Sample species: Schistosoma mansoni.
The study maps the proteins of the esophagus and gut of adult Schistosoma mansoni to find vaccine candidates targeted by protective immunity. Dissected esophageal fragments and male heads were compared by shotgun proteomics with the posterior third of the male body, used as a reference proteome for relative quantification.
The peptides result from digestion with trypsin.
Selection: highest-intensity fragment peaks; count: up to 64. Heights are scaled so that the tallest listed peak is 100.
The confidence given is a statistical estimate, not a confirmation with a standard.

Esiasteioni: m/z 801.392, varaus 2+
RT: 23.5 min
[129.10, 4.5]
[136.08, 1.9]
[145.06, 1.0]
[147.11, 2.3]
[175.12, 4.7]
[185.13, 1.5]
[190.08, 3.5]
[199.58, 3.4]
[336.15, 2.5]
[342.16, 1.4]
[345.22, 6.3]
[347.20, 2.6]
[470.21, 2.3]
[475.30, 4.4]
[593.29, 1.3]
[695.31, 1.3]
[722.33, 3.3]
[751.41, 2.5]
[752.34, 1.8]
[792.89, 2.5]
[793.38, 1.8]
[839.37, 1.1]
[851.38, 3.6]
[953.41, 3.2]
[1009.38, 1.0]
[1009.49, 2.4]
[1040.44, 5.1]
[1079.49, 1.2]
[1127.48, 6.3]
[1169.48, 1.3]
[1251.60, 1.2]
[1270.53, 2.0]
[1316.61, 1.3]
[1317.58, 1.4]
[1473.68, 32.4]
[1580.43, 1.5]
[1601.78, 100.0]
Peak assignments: y1-H2O (129.10); y1 (147.11); b2 (185.13); b3 (336.15); y4 (475.30); b5 (593.29); b6 (722.33); y6 (751.41); precursor-NH3^2 (792.89); b7 (851.38); y8 (1009.49); b9 (1127.48); precursor (1601.78)
Potential peptides:
1. LAEKEEEFEATRK with a sodium ion in place of a proton (+21.982 Da) (unlocalised) (prob. 0.40)
2. something else (prob. 0.60)
Observed mass: 1600.769 Da